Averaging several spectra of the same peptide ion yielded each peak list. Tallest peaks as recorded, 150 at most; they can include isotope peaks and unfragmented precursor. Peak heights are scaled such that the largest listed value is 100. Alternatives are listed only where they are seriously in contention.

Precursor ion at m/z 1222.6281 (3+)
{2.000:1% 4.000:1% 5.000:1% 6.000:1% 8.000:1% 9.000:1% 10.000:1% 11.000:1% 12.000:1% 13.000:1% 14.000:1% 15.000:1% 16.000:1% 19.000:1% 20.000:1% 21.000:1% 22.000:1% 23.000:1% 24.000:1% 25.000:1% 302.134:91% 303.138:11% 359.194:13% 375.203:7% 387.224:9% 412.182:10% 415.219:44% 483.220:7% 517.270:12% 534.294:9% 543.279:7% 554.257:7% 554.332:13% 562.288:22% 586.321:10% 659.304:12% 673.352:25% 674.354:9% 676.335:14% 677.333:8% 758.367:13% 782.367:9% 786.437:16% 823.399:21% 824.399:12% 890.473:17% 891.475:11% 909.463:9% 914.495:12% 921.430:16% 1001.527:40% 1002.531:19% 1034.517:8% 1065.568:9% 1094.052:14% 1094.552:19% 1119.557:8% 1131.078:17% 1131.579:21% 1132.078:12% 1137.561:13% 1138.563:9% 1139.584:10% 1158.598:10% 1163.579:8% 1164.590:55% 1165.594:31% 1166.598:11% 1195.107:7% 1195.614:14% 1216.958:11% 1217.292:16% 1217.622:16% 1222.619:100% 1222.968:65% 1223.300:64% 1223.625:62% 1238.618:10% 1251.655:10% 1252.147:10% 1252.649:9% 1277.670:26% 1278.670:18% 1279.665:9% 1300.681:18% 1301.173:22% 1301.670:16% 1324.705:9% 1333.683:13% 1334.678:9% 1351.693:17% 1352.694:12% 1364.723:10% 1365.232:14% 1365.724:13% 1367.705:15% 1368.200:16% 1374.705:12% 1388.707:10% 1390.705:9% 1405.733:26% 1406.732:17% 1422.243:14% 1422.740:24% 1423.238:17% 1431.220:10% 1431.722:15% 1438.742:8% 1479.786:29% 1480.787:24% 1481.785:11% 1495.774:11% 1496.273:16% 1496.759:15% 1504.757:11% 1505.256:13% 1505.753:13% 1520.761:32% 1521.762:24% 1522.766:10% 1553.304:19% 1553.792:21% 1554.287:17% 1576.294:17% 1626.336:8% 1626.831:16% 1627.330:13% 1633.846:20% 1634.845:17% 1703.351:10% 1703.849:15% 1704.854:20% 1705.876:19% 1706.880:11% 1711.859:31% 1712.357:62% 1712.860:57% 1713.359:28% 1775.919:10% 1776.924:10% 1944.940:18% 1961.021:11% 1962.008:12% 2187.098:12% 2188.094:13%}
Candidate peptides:
* SDVLFNFN[+0.9840]KATLKPEGQAALDQLYSQLSNLDPK (99%)
Mods: deamidation on N8
Explained intensity: 81%
Source protein: Outer membrane protein A (ompA, P0A910)
Position in protein: 219-251
Organism: Escherichia coli
Peak identities:
1222.62 precursor(3+)
302.13 b3
1222.97 precursor(3+)+i
1223.30 precursor(3+)+2i
1223.63 precursor(3+)+3i
1712.36 b31(2+)+i
1712.86 b31(2+)+2i
1164.59 y10
415.22 b4
1001.53 y9
1520.76 y13
1711.86 b31(2+)
1165.59 y10+i
1479.79 b13
1713.36 b31(2+)+3i
1277.67 y11
1405.73 y12
673.35 y6
1521.76 y13+i
1422.74 y26(2+)+i
1480.79 b13+i
562.29 b5
1301.17 y24(2+)+i
1131.58 b21(2+)+i
823.40 b7
1633.85 y14
1094.55 y20(2+)+i
1002.53 y9+i
1300.68 y24(2+)
1278.67 y11+i
1423.24 y26(2+)+2i
1406.73 y12+i
1131.08 b21(2+)
1634.85 y14+i
1351.69 b12
786.44 y7
1301.67 y24(2+)+2i
1496.27 y27(2+)+i
1626.83 y29(2+)+i
1217.62 precursor-17(3+)+2i
1217.29 precursor-17(3+)+i
1703.85 b31-17(2+)+i
1496.76 y27(2+)+2i
676.34 b6
1094.05 y20(2+)
1422.24 y26(2+)
1195.61 b22(2+)+i
1365.23 y25(2+)+i
2188.09 y20+i
1627.33 y29(2+)+2i
1365.72 y25(2+)+2i
359.19 y3
1333.68 b12-18
1137.56 b10
2187.10 y20
914.50 y8
824.40 b7+i
1132.08 b21(2+)+2i
659.30 b6-17
1352.69 b12+i
1216.96 precursor-17(3+)
1481.79 b13+2i
303.14 b3+i
1495.77 y27(2+)
1166.60 y10+2i
1522.77 y13+2i
1703.35 b31-17(2+)
586.32 y5
1251.66 b23(2+)
1775.92 y16
1388.71 y12-17
1238.62 b11
1364.72 y25(2+)
1252.15 b23(2+)+i
1776.92 y16+i
1139.58 b10+2i
412.18 int(PEGQ)
1279.67 y11+2i
1252.65 b23(2+)+2i
534.29 a5
1334.68 b12-18+i
674.35 y6+i
1138.56 b10+i
387.22 a4
1626.34 y29(2+)
1119.56 b10-18
677.33 b6+i
1195.11 b22(2+)
554.26 int(PEGQAA)
483.22 int(PEGQA)
375.20 int(LFN)

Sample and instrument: The sample material stems from Escherichia coli. Fragmentation method: HCD.